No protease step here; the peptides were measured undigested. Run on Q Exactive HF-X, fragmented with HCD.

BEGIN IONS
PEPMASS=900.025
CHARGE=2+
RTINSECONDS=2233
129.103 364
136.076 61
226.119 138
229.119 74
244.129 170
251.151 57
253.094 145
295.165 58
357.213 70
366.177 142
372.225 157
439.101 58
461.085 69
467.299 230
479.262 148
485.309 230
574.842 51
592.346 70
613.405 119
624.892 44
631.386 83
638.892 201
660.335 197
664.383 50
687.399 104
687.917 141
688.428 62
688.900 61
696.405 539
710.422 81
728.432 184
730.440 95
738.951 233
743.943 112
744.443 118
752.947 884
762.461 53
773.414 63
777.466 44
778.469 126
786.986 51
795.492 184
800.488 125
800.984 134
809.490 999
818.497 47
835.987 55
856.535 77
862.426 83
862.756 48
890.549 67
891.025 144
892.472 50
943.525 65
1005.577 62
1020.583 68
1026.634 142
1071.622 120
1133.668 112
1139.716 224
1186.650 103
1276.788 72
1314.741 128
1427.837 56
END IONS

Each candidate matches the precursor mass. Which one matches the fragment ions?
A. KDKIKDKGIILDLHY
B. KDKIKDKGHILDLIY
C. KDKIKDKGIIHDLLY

Chosen: C (KDKIKDKGIIHDLLY).

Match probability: 0.99
Interpreted peaks: 809.490 b14++, 752.947 b13++, 696.405 b12++, 485.309 b4, 467.299 b4-H2O, 1139.716 b10, 638.892 b11++, 660.335 y5, 728.432 b6, 244.129 b2, 372.225 b3, 479.262 IIHD internal, 253.094 HD internal, 891.025 precursor-H2O++, 366.177 IHD internal, 1026.634 b9, 226.119 b2-H2O, 800.984 b14-H2O++ 13C, 1314.741 y11, 778.469 y13++, 800.488 b14-H2O++, 1071.622 y9, 613.405 b5, 744.443 b13-H2O++ 13C, 743.943 b13-H2O++, 687.399 b12-H2O++, 1186.650 y10, 710.422 b6-H2O, 229.119 DL internal, 357.213 DKI internal, 943.525 y8, 773.414 y6, 136.076 immonium Y, 295.165 y2, 251.151 IH internal, 1427.837 y12, 835.987 y14++